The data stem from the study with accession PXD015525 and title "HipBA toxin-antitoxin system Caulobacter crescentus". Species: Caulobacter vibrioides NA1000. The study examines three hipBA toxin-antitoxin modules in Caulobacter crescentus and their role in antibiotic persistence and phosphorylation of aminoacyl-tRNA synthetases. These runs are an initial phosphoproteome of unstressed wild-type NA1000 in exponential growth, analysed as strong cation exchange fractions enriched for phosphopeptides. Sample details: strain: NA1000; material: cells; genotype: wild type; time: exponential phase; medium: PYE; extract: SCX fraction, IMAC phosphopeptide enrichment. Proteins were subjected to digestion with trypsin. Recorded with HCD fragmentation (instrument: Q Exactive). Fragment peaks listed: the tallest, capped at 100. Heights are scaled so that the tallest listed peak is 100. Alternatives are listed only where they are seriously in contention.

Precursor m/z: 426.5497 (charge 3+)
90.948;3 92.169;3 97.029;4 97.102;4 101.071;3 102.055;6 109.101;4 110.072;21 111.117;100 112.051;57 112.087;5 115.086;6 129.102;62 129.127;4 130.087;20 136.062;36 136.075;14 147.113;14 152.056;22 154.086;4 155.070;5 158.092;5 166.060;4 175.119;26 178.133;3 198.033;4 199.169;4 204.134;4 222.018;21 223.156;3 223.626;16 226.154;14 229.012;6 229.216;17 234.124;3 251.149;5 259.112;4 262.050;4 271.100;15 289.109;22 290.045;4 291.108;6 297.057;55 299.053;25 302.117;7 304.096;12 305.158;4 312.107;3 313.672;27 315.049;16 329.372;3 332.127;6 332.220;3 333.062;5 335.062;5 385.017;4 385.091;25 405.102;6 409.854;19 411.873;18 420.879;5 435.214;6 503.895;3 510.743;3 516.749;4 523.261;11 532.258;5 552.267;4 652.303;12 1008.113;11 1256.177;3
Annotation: 175.12 = y1 +R | 523.26 = y4 +NYA | 652.30 = y5 +E | 510.74 = y8²⁺ +RPD | 313.67 = b5²⁺ | 435.21 = b7²⁺ +EN | 516.75 = b8²⁺ +Y | 552.27 = b9²⁺ +A | 158.09 = y1-NH3 | 305.16 = b5-NH3²⁺ | 102.06 = imm(E) | 112.09 = imm(R-NH3) | 136.08 = imm(Y)
Likeliest peptide: TRRPDENYAR
Confidence in the match: 90%
Other contenders: -
Mods: none | Monoisotopic mass: 1276.6272 Da | Intensity explained: 14% | Backbone bonds with an ion: 6 of 9 | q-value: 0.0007 | From protein: DUF1800 domain-containing protein (CCNA_02497, A0A0H3CAT6) | Position in protein: 216-225 | Taxon: Caulobacter vibrioides | Precursor neutral mass: 1276.627 Da